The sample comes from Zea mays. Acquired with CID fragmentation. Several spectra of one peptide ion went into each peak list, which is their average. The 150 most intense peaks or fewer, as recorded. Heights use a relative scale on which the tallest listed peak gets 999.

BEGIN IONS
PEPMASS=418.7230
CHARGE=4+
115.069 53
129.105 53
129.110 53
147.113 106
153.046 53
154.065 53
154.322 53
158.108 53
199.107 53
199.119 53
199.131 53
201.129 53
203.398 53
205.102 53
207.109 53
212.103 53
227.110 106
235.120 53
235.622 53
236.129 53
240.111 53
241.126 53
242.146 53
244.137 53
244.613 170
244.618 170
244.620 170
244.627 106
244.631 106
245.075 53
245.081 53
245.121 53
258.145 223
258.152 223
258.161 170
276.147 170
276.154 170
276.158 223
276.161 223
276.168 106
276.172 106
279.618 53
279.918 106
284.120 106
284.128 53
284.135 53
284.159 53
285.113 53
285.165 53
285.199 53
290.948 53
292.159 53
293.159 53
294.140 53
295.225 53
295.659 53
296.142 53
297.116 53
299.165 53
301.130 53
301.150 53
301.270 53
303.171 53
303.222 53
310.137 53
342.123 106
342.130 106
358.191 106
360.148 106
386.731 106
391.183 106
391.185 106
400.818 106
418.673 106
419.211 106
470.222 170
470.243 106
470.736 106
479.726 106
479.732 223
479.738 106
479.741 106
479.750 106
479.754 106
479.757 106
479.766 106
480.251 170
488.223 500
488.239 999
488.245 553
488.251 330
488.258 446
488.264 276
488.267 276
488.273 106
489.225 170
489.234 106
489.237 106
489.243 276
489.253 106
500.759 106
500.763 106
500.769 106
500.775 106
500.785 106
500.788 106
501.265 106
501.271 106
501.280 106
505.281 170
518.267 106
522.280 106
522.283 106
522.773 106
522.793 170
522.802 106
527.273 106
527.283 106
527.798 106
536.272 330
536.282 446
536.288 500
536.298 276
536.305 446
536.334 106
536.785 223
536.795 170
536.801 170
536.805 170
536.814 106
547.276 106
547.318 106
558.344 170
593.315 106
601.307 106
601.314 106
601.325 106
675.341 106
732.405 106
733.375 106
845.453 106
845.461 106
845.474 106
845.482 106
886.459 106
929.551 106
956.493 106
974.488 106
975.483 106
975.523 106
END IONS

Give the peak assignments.
ion	m/z
y4	488.239
b10++	536.282
y2-H2O	258.145
y4++	244.620
y2	276.154
y4-H2O	470.222
y1	147.113
y3	391.183
b9++	500.763
b10-H2O++	527.273
y5	601.314
b7	886.459
y1-H2O	129.105
a1	129.110
b2	285.199
y5-H2O++	292.159

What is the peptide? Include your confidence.
RKFDLPEGGAIPDEK
P(correct): 0.99
Alternative assignments: n/a

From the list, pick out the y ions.
y1, y2, y3, y4 and y5.

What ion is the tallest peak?
Identity of m/z 488.239: y4 - the last 4 residues (PDEK), charge 1+.

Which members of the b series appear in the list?
b2, b7, b9 and b10.

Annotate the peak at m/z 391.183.
Ion y3 is the peak at m/z 391.183: the last 3 residues (DEK), charge 1+.